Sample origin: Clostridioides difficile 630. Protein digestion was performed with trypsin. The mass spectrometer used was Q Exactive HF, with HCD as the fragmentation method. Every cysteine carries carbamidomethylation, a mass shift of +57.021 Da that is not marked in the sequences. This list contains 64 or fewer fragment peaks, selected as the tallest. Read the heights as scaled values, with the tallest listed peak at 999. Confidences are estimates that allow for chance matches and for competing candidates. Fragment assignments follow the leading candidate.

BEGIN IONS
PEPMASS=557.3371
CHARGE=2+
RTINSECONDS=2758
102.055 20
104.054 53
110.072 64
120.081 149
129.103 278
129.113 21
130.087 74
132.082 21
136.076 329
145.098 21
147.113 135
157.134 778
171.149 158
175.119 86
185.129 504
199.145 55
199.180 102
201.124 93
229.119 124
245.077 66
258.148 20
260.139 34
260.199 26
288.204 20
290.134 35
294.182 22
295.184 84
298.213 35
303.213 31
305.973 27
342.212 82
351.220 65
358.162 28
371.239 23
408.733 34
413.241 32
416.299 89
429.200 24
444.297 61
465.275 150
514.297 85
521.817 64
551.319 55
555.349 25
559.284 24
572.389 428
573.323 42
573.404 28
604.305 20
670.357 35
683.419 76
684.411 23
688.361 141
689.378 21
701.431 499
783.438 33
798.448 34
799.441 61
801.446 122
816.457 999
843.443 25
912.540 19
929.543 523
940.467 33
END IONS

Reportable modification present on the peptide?
No.

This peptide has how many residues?
Peptide length = 10 residues.

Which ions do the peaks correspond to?
147.113  y1
303.213  y2
416.299  y3
572.389  y5
701.431  y6
351.220  y6 2+
816.457  y7
408.733  y7 2+
929.543  y8
465.275  y8 2+
521.817  y9 2+
185.129  b2
298.213  b3
413.241  b4
129.103  y1-H2O
130.087  y1-NH3
683.419  y6-H2O
684.411  y6-NH3
342.212  y6-H2O 2+
798.448  y7-H2O
157.134  a2
201.124  int. ID-CO
229.119  int. ID
245.077  int. DE
358.162  int. IDE
102.055  imm E
129.113  imm R

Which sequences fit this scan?
ALIDEGVLRK
Conf.: confident